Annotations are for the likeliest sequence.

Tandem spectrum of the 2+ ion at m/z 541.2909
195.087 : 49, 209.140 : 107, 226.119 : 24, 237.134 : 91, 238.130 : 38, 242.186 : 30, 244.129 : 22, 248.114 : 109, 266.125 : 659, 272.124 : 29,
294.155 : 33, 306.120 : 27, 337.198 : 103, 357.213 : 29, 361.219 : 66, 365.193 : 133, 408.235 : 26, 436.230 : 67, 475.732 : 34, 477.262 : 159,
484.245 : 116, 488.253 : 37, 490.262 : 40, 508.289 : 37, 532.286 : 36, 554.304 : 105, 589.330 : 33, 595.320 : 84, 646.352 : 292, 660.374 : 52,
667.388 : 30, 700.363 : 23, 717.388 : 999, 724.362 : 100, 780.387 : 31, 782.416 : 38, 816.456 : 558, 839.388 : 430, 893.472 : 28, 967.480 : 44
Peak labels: y3+ +SVR = 361.22, y4+ +E = 490.26, y5+ +V = 589.33, y6+ +G = 646.35, y7+ +A = 717.39, y8+ +V = 816.46, y9++ +H = 477.26, b3+ +AGH = 266.13, b4+ +V = 365.19, b5+ +A = 436.23, y7-NH3+ = 700.36, b3-H2O+ = 248.11, a3+ = 238.13, a4+ = 337.20, a5+ = 408.24, precursor-H2O++ = 532.29, internal GH = 195.09, internal HV-CO = 209.14, internal HV = 237.13, internal GHV = 294.16
Assignment: AGHVAGVESVR
Confidence: 0.99
Molecular formula: C45H76N16O15; Mass error: -0.3 ppm; Neutral mass: 1080.567 Da; Order taken from the database: A1-G2, S9-R11

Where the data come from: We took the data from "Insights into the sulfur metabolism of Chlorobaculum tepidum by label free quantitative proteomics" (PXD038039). The sample material stems from Chlorobaculum tepidum TLS. Sample details: material: whole cell lysate; time: 20 hours post incubation. The peptides result from digestion with trypsin. Fragmentation | HCD.